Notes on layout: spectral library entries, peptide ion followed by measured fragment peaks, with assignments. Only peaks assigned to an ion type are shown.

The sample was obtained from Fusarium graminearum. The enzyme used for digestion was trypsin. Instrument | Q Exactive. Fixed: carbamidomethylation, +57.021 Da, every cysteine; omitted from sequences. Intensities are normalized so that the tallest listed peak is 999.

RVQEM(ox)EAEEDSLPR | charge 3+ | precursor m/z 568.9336
157.1089	66	y1-18
173.0927	79	internal EA-28
175.1193	327	y1
201.0879	124	internal EA
255.1458	382	y2-17
256.1774	177	b2
259.0753	103	internal EM(ox)-18
272.1721	645	y2
277.0855	155	internal EM(ox)
322.1503	81	b5-17^2+
330.6614	290	b5^2+
368.2315	174	y3-17
384.2363	434	b3
385.2563	244	y3
395.1841	133	b6^2+
472.2892	999	y4
496.2497	56	b4-17
513.2799	682	b4
587.3171	772	y5
596.3204	109	b5-64
660.3141	519	b5
698.3476	272	y6-18
716.3581	790	y6
725.3581	289	b6-64
761.3669	202	a6
789.3580	924	b6
796.3990	106	b7-64
827.3950	376	y7-18
832.4037	101	a7
845.4035	980	y7
860.3969	425	b7
916.4355	282	y8
989.4368	198	b8
Chance of being right: 99%

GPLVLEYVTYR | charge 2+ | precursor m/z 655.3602
127.0871	394	a2
136.0760	48	Imm-Y
155.0819	729	b2
158.0924	21	y1-17
175.1193	120	y1
183.1492	77	internal PL-28
185.1655	62	internal LV-28
211.1450	72	internal PL
213.1607	31	internal LV
215.1400	18	internal LE-28
237.1229	17	internal TY-28
240.1715	165	a3
243.1342	33	internal LE
250.1550	43	b3-18
265.1194	31	internal TY
268.1662	580	b3
293.1137	12	internal EY
310.2140	29	internal PLV
321.1557	25	y2-17
338.1826	35	y2
339.2400	245	a4
342.2037	14	internal VLE
367.2351	106	b4
406.1972	25	internal LEY
422.2064	49	y3-17
439.2328	72	y3
452.3235	64	a5
480.3192	26	b5
521.2738	14	y4-17
538.2993	90	y4
683.3563	12	y5-18
701.3636	323	y5
812.3913	30	y6-18
813.3834	14	y6-17
830.4065	525	y6
925.4813	20	y7-18
926.4712	21	y7-17
943.4904	999	y7
1024.5504	17	y8-18
1042.5601	436	y8
1155.6420	165	y9
Chance of being right: 99%

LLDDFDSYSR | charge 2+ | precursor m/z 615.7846
86.0973	999	Imm-L/I
120.0813	67	Imm-F
136.0759	29	Imm-Y
158.0930	12	y1-17
175.1197	58	y1
199.1811	644	a2
201.1237	12	internal LD-28
203.0678	12	internal DS
227.1760	128	b2
229.1198	22	internal LD
245.1254	27	y2-17
262.1524	34	y2
263.1045	16	internal DF
342.2032	32	b3
344.1476	47	internal LDD
378.1310	16	internal DDF
425.2149	35	y3
457.2308	13	b4
494.2362	14	y4-18
512.2483	274	y4
609.2657	14	y5-18
610.2455	14	y5-17
627.2736	143	y5
774.3433	232	y6
889.3718	235	y7
986.3888	46	y8-18
987.3708	22	y8-17
1004.3984	701	y8
1117.4861	131	y9
Chance of being right: 99%

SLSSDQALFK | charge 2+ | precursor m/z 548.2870
84.0452	16	Imm-Q-17
84.0816	30	Imm-K-17
86.0972	218	Imm-L/I
101.0713	12	Imm-Q
120.0813	33	Imm-F
129.1028	69	y1-18
130.0865	27	y1-17
147.0771	16	internal SS-28
147.1130	66	y1
157.0614	11	internal SS-18
173.1290	999	a2
175.0715	11	internal SS
200.1042	14	internal QA
201.1239	212	b2
244.0937	22	internal DQ
270.1452	12	b3-18
276.1715	15	y2-18
294.1830	81	y2
315.1319	27	internal DQA
331.1268	15	internal SDQ
402.1628	28	internal SDQA
407.2672	47	y3
418.1550	16	internal SSDQ
428.2144	11	internal DQAL
478.3030	33	y4
589.3301	16	y5-17
606.3631	36	y5
721.3918	39	y6
808.4185	88	y7
877.4495	10	y8-18
895.4539	301	y8
Chance of being right: 99%

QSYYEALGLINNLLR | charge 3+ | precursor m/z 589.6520
136.0763	290	Imm-Y
143.1185	69	internal LG-28
171.1141	59	internal LG
175.1194	186	y1
216.0985	63	b2
228.1347	86	internal IN
229.0947	84	internal NN
271.1782	59	y2-17
284.1964	55	internal LGL
288.2034	190	y2
293.1133	149	internal YE
342.1763	55	internal INN
364.1535	122	internal YEA
401.2895	99	y3
515.3317	201	y4
525.1959	81	b4-17
612.3501	189	y5-17
629.3749	999	y5
653.2579	128	b5-18
671.2726	114	b5
724.2958	151	b6-18
742.4594	700	y6
894.4024	78	b8-18
912.5665	482	y8
Chance of being right: 99%